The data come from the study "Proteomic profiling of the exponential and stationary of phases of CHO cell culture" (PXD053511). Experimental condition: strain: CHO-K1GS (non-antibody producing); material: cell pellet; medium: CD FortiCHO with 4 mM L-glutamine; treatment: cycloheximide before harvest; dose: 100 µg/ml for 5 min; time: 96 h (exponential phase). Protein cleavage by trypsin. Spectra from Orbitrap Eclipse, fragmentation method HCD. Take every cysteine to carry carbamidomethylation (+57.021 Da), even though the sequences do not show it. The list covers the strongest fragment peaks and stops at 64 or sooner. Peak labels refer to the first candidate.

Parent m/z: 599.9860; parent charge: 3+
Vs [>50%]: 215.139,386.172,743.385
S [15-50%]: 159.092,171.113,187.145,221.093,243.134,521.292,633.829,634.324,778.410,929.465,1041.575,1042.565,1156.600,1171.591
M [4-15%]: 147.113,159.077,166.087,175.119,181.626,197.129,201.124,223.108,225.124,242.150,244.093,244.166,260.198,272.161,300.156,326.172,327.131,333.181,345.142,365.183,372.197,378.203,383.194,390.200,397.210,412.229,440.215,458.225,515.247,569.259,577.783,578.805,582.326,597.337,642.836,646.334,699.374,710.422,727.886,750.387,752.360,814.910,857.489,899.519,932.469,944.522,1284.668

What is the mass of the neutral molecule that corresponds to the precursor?
1796.936 Da [(m/z − 1.00728) × 3].

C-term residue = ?
The residue is lysine (K).

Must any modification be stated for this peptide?
No, there is none to report.

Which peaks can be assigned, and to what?
y_1 147.113
a_2 215.139
b_2-H2O 225.124
b_2 243.134
y_2 260.198
int. ITG 272.161
b_3-H2O 326.172
b_4-H2O 383.194
y_9²⁺ 521.292
y_10²⁺ 578.805
y_5 597.337
y_11-H2O²⁺ 633.829
y_11-NH3²⁺ 634.324
y_11²⁺ 642.836
y_12²⁺ 699.374
y_6 710.422
y_13²⁺ 727.886
y_14²⁺ 778.410
y_7 857.489
y_8 944.522
y_9 1041.575
y_10 1156.600
y_11 1284.668

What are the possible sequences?
EITGIQDPSFLHEALK
Conf.: confident
Further peaks fit a co-eluting peptide: AVESGALELWPSFHQK (3+), giving b_2 171.113, b_3 300.156, y_3 412.229, b_6 515.247, y_5 646.334, y_6 743.385, y_7 929.465, y_9 1171.591